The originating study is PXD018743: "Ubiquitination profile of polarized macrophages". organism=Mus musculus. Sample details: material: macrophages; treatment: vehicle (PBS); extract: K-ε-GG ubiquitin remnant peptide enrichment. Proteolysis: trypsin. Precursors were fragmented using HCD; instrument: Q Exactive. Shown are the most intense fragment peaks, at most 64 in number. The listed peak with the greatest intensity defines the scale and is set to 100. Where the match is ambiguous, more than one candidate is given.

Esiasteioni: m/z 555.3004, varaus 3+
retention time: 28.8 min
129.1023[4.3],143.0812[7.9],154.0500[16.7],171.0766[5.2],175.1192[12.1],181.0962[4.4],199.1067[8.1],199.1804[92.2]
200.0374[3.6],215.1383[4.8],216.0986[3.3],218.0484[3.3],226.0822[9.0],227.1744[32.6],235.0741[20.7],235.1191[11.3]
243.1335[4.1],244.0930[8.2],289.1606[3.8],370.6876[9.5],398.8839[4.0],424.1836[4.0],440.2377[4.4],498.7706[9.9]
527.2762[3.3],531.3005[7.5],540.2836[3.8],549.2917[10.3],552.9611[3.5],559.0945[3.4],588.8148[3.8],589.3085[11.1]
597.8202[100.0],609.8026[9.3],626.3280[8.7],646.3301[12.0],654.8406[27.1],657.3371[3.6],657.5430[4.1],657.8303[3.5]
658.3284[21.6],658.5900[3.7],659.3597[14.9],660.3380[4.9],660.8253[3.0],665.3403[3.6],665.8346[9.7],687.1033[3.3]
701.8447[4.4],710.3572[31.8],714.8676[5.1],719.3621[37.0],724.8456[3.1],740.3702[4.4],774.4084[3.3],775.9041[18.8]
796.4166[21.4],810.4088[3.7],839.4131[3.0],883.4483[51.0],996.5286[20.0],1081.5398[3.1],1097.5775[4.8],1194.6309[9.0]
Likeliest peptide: LLENPTISHQK(gg)NR
Estimated probability: 99%
Formula: C70H118N24O23
Cleavages seen: 12 of 12
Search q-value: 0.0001
Protein match: Condensin complex subunit 1 (Ncapd2, Q8K2Z4)
Residues: 205-217
Taxon: Mus musculus
Peak annotations: 175.1192 -> y1, 289.1606 -> y2, 531.3005 -> y3, 659.3597 -> y4, 796.4166 -> y5, 883.4483 -> y6, 996.5286 -> y7, 498.7706 -> y7²⁺, 1097.5775 -> y8, 549.2917 -> y8²⁺, 1194.6309 -> y9, 597.8202 -> y9²⁺, 654.8406 -> y10²⁺, 719.3621 -> y11²⁺, 775.9041 -> y12²⁺, 227.1744 -> b2, 540.2836 -> y8-H2O²⁺, 588.8148 -> y9-H2O²⁺, 589.3085 -> y9-NH3²⁺, 646.3301 -> y10-NH3²⁺, 710.3572 -> y11-H2O²⁺, 199.1804 -> a2, 181.0962 -> int(PT-H2O), 199.1067 -> int(PT), 215.1383 -> int(TI), 216.0986 -> int(EN-CO), 226.0822 -> int(EN-H2O), 243.1335 -> int(LE), 244.0930 -> int(EN)